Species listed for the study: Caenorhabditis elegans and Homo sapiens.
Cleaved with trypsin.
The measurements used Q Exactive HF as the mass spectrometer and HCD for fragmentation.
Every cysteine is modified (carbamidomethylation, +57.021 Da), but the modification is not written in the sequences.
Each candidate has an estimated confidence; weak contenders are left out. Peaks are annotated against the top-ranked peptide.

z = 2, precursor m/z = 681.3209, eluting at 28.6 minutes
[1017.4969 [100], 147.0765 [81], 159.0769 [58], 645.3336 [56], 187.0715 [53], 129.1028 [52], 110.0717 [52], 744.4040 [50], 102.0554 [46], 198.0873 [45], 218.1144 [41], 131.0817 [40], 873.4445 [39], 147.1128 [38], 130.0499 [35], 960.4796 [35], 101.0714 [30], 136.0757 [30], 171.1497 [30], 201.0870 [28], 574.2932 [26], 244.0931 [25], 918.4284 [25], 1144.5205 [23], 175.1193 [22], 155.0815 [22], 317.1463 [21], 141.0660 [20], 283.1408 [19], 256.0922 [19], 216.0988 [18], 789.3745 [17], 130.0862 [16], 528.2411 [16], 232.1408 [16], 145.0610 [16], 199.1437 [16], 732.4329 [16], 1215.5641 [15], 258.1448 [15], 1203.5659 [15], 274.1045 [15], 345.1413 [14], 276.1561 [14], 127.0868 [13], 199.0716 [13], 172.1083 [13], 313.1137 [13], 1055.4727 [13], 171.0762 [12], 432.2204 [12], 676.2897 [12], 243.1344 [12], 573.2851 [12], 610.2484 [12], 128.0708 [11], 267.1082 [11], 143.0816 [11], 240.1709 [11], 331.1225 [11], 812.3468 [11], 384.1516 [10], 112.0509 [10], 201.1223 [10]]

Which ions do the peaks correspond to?
| m/z | ion |
|---|---|
| 101.0714 | imm. Q |
| 102.0554 | imm. E |
| 130.0499 | y1-NH3 |
| 131.0817 | a2 |
| 141.0660 | b2-H2O |
| 145.0610 | internal SG |
| 147.0765 | y1 |
| 159.0769 | b2 |
| 187.0715 | internal GE |
| 198.0873 | b3-H2O |
| 201.0870 | y2-NH3 |
| 216.0988 | b3 |
| 218.1144 | y2 |
| 244.0931 | internal GEG |
| 256.0922 | internal SGE-H2O |
| 274.1045 | internal SGE |
| 317.1463 | a4 |
| 345.1413 | b4 |
| 384.1516 | b5-H2O |
| 574.2932 | y5 |
| 645.3336 | y6 |
| 744.4040 | y7 |
| 873.4445 | y8 |
| 960.4796 | y9 |
| 1017.4969 | y10 |
| 1144.5205 | b12 |
| 1203.5659 | y12 |
| 1215.5641 | b13 |

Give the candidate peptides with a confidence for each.
ASGEGSEVARAEAQ
Posterior probability: 0.99